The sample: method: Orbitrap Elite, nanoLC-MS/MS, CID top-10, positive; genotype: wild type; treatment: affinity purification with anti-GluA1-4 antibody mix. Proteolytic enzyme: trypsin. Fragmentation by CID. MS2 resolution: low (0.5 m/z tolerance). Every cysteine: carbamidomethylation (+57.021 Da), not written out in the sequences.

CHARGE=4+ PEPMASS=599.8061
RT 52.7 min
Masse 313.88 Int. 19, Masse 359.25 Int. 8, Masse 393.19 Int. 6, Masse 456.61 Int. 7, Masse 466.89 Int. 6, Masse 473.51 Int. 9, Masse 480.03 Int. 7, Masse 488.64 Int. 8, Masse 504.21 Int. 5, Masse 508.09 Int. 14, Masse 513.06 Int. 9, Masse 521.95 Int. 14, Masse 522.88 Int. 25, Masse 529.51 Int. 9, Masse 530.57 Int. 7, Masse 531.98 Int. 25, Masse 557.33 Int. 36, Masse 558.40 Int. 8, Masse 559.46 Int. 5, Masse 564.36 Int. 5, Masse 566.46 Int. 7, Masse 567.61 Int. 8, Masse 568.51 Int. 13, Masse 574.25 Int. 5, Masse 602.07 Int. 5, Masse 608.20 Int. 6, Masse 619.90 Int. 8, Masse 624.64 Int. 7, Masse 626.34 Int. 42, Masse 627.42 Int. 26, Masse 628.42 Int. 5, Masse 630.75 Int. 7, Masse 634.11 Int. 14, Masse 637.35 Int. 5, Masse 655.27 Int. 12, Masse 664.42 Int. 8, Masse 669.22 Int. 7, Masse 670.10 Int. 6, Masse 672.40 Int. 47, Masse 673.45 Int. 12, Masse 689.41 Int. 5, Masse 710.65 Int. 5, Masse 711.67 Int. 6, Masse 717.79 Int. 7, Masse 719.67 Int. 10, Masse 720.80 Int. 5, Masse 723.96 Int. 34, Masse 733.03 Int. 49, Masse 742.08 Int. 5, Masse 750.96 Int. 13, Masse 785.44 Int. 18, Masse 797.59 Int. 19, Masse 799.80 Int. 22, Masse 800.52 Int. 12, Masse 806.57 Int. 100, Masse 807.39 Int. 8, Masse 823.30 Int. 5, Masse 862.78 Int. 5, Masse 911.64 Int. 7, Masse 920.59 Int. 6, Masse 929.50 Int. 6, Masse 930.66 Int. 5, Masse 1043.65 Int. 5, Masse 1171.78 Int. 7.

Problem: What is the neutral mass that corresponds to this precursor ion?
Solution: 2395.195 Da, calculated as (m/z − 1.00728) × 4.

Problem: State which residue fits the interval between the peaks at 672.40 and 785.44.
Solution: A difference of 113.04 is observed; it matches leucine or isoleucine (L/I), residue mass 113.08.

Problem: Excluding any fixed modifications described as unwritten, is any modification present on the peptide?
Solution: No.

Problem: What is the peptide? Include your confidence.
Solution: KVFEQGYREEPTFIDPEAIK
Confidence: almost certain

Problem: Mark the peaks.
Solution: 557.33 y5; 672.40 y6; 785.44 y7; 466.89 y8++; 504.21 b4; 689.41 b6; 634.11 b10++; 733.03 b12++; 806.57 b13++; 920.59 b15++; 655.27 y6-NH3; 797.59 b13-H2O++; 723.96 y18+++ or b12-H2O++; 750.96 b19+++ or y19-H2O+++; 558.40 y5 M+1; 673.45 y6 M+1

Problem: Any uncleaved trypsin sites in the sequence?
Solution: Yes, 2: after K1 and R8.

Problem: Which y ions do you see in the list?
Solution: y5, y6, y7 and y8.